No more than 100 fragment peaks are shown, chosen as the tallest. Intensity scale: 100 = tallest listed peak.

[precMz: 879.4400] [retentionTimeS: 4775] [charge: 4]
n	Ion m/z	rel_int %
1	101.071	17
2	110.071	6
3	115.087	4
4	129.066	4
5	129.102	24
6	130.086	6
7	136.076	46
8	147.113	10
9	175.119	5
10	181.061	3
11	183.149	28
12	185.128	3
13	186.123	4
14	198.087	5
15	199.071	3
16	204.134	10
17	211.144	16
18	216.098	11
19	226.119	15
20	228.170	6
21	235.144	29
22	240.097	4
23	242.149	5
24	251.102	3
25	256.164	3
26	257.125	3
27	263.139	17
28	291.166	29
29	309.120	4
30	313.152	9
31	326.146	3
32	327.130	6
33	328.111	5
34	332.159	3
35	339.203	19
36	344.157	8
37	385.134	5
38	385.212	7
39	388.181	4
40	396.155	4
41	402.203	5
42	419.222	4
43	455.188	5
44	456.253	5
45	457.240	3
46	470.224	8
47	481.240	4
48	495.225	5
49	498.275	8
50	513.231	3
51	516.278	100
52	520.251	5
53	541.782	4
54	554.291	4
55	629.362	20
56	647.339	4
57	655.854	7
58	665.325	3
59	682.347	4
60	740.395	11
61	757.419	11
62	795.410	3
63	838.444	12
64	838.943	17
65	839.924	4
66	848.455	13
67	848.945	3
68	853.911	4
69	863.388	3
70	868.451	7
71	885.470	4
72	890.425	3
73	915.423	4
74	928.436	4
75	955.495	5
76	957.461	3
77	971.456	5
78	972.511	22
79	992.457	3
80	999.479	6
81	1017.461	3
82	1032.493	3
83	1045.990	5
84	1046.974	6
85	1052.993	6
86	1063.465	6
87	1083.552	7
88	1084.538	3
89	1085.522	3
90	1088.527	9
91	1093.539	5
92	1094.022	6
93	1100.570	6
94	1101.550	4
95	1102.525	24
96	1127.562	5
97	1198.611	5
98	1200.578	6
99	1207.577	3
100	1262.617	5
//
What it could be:
* VYYSYSQISHKHNVPDDGLPLQSQQLPQSGK isolated at M+1 (prob. 90%)
Mods: none | Theoretical neutral mass: 3512.7324 Da | Intensity explained: 73% | Bonds covered: 16 of 30 | Species: Homo sapiens | Observed mass: 3513.731 Da (M+1 peak) | Order taken from the database: V1-Y2, Y3-S4, Y5-V14, P15-D17, P20-L21
Peak identities: 516.278 y5 | 136.076 imm. Y | 291.166 y3 | 235.144 a2 | 183.149 int(LP-28) | 1102.525 b19(2+) | 129.102 y1-18 | 972.511 y9 | 629.362 y6 | 339.203 int(PLQ) | 101.071 imm. Q | 263.139 b2 | 211.144 int(LP) | 226.119 int(PQ) | 216.098 int(SQ) | 740.395 y7-17 | 757.419 y7 | 204.134 y2 | 147.113 y1 | 313.152 int(PQS) | 498.275 y5-18 | 344.157 int(QSQ) | 868.451 y8-17 | 655.854 y12(2+) | 1083.552 y10-17 | 1094.022 b19-17(2+) | 110.071 imm. H | 130.086 y1-17 | 1100.570 y10 | 1045.990 b18(2+) | 385.134 int(PDDG) | 198.087 int(SQ-18) | 402.203 y4-17 | 495.225 b4-18 | 955.495 y9-17 | 1262.617 b22-18(2+) | 328.111 int(PDD) | 242.149 int(QI) | 419.222 y4 | 647.339 y12-17(2+) | 853.911 b14(2+) | 885.470 y8 | 541.782 y10-18(2+) | 554.291 int(PLQSQ) | 682.347 int(PLQSQQ) | 186.123 y2-18 | 257.125 int(QQ) | 326.146 int(QSQ-18) | 1017.461 b17(2+) | 1084.538 y29(3+) | 1032.493 b27(3+) | 513.231 b4 | 251.102 int(YS) | 1207.577 b21(2+) | 457.240 int(LQSQ)

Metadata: Taxon: Homo sapiens. Sample details: material: peripheral blood mononuclear cells; treatment: inflammatory stimulation; extract: nuclear proteins; method: Q Exactive LC-MS/MS. Protease: trypsin. Acquired with HCD fragmentation.